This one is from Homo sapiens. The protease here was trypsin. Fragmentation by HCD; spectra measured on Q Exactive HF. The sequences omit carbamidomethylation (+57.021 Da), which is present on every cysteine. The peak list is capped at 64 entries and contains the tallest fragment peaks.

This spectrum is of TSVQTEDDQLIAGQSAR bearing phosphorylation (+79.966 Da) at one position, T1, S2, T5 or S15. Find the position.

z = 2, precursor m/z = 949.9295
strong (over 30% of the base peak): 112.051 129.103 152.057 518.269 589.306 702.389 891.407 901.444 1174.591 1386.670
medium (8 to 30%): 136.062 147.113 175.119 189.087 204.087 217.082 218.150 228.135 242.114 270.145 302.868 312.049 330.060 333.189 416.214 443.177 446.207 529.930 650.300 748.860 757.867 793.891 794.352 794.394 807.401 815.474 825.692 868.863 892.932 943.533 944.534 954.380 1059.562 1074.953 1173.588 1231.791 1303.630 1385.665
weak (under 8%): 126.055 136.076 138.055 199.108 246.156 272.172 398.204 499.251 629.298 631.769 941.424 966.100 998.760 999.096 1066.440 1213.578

Position of the modification: T5. Written out: TSVQT(+79.97)EDDQLIAGQSAR. Localization to T5 is in line with b2 at 189.087 and b4 at 416.214; localization to S2 is not. When tested against b2 at 189.087 and b4 at 416.214, the placement at T5 holds and the placement at T1 does not. With the modification on T5 there is a fit to y5 at 518.269, y6 at 589.306 and y7 at 702.389; with it on S15 there is not.

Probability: 99%
Identified fragments: {"y1": 175.119, "b2": 189.087, "y2": 246.156, "b3-H2O": 270.145, "y3": 333.189, "b4-H2O": 398.204, "b4": 416.214, "b5-H3PO4": 499.251, "y5": 518.269, "y6": 589.306, "y7": 702.389, "y8": 815.474, "precursor-NH3²⁺": 941.424, "y9": 943.533, "y11": 1173.588, "y13-H3PO4": 1385.665}